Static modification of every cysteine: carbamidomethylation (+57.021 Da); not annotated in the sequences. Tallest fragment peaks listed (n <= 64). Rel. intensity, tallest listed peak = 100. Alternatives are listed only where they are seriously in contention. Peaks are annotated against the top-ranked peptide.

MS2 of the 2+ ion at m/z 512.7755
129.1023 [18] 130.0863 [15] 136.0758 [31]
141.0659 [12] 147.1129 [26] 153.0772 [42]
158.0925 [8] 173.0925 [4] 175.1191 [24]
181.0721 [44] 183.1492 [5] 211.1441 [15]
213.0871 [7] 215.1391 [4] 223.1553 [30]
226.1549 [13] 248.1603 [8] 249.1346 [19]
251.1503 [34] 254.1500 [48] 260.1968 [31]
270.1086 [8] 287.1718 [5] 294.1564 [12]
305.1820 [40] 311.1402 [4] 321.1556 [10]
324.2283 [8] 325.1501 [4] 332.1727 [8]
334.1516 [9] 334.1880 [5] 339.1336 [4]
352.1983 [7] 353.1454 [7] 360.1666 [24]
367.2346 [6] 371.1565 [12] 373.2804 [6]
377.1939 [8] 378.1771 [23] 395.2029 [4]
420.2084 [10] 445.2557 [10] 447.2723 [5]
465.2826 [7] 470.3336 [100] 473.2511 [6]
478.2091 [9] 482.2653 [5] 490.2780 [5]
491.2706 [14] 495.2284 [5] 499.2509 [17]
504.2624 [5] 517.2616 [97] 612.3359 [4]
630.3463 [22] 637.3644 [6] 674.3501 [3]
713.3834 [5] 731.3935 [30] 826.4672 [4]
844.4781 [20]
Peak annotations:
* 147.11 = y1
* 248.16 = y2
* 305.18 = y3
* 420.21 = y4
* 517.26 = y5
* 630.35 = y6
* 731.39 = y7
* 844.48 = y8
* 181.07 = b1
* 294.16 = b2
* 395.20 = b3
* 129.10 = y1-H2O
* 130.09 = y1-NH3
* 287.17 = y3-H2O
* 499.25 = y5-H2O
* 612.34 = y6-H2O
* 713.38 = y7-H2O
* 826.47 = y8-H2O
* 377.19 = b3-H2O
* 490.28 = b4-H2O
* 153.08 = a1
* 504.26 = precursor-NH3^2
* 183.15 = internal LP-CO
* 211.14 = internal LP
* 213.09 = internal PD
* 215.14 = internal LT
* 270.11 = internal PDG
* 371.16 = internal PDGT
Proposed peptide: (+43.01)-HLTLPDGTK
Confidence: 99%
Modified residues: carbamylation on the N-terminus; Formula: C44H73N13O15; Calculated mass: 1023.5349 Da; Precursor mass error: +1.5 ppm; Taxon: Homo sapiens; Neutral mass: 1023.536 Da; Order not shown by the fragments: none

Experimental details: The sample was obtained from Homo sapiens. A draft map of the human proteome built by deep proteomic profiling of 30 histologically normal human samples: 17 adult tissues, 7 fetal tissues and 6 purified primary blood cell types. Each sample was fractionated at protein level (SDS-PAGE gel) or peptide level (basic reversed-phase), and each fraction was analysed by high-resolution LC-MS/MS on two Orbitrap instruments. The fragments were produced by HCD.